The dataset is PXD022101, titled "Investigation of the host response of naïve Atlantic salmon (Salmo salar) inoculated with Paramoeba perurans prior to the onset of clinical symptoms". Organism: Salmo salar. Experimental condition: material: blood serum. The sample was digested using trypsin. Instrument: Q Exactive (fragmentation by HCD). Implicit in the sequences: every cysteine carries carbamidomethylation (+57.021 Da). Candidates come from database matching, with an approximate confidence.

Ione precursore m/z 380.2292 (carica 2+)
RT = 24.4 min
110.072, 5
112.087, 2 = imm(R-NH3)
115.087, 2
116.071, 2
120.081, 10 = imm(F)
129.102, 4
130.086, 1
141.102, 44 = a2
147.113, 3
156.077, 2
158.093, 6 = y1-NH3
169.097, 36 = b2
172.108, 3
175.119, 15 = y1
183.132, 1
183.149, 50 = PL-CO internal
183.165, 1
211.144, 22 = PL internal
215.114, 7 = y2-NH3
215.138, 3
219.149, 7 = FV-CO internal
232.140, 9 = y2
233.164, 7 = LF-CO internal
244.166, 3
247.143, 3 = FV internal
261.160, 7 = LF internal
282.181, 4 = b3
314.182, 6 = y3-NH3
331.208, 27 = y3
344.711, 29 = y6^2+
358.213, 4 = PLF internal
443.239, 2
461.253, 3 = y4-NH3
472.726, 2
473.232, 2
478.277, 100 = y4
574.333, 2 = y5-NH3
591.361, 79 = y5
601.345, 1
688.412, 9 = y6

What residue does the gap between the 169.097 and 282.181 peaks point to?
That is a gap of 113.084, so it matches leucine or isoleucine (L/I) (residue mass 113.084).

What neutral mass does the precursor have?
Computed: 758.444 Da. Method: (m/z − 1.00728) × 2.

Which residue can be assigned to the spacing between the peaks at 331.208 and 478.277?
Delta = 147.069; match: phenylalanine (F) (residue mass 147.068).

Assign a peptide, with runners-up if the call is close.
APLFVGR
Match confidence: firm

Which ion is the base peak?
At m/z 478.277: y4, corresponding to the last 4 residues (FVGR), charge 1+.

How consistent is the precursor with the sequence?
The theoretical value, m/z 380.2292, yields a relative error of -0.1 ppm.